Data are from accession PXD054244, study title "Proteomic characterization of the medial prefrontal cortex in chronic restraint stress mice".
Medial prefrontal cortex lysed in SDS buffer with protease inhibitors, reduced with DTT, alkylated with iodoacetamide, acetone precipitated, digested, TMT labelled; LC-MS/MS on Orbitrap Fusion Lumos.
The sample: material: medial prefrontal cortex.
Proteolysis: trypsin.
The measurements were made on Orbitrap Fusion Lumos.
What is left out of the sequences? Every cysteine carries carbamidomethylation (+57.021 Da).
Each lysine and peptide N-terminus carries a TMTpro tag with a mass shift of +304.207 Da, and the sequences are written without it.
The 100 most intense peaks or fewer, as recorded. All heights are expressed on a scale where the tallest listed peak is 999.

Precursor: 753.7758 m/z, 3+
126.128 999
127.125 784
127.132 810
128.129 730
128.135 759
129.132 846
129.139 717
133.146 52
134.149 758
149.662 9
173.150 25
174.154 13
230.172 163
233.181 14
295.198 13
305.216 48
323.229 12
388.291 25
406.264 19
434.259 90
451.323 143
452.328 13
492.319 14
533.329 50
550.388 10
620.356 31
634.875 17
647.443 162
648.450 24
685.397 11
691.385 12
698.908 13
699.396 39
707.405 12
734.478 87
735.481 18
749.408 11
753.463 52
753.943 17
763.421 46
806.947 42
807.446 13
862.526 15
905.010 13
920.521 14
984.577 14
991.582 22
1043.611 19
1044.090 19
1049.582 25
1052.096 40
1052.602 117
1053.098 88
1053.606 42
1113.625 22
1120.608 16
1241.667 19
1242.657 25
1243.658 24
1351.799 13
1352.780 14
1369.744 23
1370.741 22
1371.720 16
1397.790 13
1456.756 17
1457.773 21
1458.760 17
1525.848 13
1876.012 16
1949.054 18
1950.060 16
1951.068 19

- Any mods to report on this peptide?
  No modifications to list.

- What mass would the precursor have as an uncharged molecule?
  Neutral mass: 2258.306 Da; formula: (m/z − 1.00728) × 3.

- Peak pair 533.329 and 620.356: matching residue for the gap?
  Gap: 87.027 | Match: serine (S) | Residue mass: 87.032

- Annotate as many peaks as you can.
  126.128 (reporter ion), 129.132 (reporter ion), 127.132 (reporter ion), 127.125 (reporter ion), 128.135 (reporter ion), 134.149 (reporter ion), 128.129 (reporter ion), 129.139 (reporter ion), 647.443 (y3), 451.323 (y1), 434.259 (b1), 734.478 (y4), 133.146 (reporter ion), 533.329 (b2), 305.216 (cleaved tag), 763.421 (b8^2), 806.947 (b9^2), 699.396 (b7^2), 620.356 (b3), 648.450 (y3+i), 991.582 (y6), 406.264 (a1), 735.481 (y4+i), 634.875 (b6^2), 1120.608 (y7), 862.526 (y5), 1397.790 (b7), 807.446 (b9^2+i), 905.010 (b11^2), 1525.848 (b8), 452.328 (y1+i), 707.405 (b4), 550.388 (y2)

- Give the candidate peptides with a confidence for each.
  EVSSKEEQSPVK
Confidence: 99%